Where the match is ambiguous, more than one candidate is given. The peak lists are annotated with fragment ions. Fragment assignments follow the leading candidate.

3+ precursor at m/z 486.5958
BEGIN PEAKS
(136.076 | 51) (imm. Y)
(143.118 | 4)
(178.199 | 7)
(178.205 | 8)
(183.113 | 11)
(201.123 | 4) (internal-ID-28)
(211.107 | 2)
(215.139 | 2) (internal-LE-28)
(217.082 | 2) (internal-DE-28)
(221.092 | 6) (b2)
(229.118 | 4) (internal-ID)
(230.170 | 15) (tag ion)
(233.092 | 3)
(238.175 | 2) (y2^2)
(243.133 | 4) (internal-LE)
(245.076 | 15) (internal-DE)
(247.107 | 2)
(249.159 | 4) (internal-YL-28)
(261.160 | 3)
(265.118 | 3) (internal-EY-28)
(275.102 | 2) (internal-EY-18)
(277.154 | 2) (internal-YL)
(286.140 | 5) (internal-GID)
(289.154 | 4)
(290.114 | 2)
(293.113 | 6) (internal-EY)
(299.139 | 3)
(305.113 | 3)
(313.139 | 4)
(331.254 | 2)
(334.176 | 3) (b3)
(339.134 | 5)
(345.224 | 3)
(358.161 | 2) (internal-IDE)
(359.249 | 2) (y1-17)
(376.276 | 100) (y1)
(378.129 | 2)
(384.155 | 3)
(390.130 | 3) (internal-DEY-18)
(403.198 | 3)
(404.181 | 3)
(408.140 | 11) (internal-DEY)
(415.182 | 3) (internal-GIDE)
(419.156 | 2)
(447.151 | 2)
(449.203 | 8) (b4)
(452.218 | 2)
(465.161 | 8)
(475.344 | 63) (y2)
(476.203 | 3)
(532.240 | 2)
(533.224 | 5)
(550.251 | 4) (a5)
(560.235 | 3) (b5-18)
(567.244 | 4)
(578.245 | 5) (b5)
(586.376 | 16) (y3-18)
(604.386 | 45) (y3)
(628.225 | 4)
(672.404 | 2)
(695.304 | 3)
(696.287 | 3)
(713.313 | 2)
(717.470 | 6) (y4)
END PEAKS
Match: YGIDEYLEVK[+229.1629], 0.99
Modified residues: a TMT 6/10/11-plex tag on K10; Formula: C65[13C]4H105N12[15N]O21; Theoretical neutral mass: 1456.7653 Da; Error: +0.2 ppm; Explained intensity: 77%; Bond coverage: 8 of 9; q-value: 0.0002; Protein's organism: Mus musculus

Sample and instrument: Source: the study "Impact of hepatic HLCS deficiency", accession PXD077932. The specimen is from Mus musculus. Enzyme: trypsin. Instrument and fragmentation method: Orbitrap Fusion Lumos, HCD.